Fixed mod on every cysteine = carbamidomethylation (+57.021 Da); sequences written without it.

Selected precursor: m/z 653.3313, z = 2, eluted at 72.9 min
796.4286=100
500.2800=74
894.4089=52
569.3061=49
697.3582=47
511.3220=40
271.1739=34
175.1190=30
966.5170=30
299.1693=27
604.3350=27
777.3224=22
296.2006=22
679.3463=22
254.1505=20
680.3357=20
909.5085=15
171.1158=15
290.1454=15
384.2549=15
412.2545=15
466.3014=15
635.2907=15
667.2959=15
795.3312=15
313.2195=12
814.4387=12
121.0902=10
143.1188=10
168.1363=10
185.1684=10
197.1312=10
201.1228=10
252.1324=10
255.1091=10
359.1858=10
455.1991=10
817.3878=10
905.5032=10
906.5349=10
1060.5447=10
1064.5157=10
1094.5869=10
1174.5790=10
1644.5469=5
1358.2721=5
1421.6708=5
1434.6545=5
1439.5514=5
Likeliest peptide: LGAGLVQS[Phospho]PLDR
Match confidence: 99%
Molecular formula: C53H93N16O20P; Matched intensity: 64%; Backbone bonds with an ion: 8 of 11; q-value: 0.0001; Stretches of unproven order: L1-G2, Q7-S8, P9-L10
Marked peaks: [(143.1188, "a2"), (171.1158, "b2"), (175.1190, "y1"), (271.1739, "a4"), (290.1454, "y2"), (299.1693, "b4"), (412.2545, "b5"), (500.2800, "y4"), (511.3220, "b6"), (569.3061, "y5-98"), (604.3350, "prec-98^2+"), (697.3582, "y6-98"), (777.3224, "y6-18"), (795.3312, "y6"), (796.4286, "y7-98"), (894.4089, "y7"), (909.5085, "y8-98"), (1064.5157, "y9"), (1094.5869, "y11-98"), (1174.5790, "y11-18")]

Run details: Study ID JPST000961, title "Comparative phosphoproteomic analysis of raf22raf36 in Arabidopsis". Organism(s): Arabidopsis thaliana. Proteins were proteolysed with trypsin. The instrument used was TripleTOF 5600.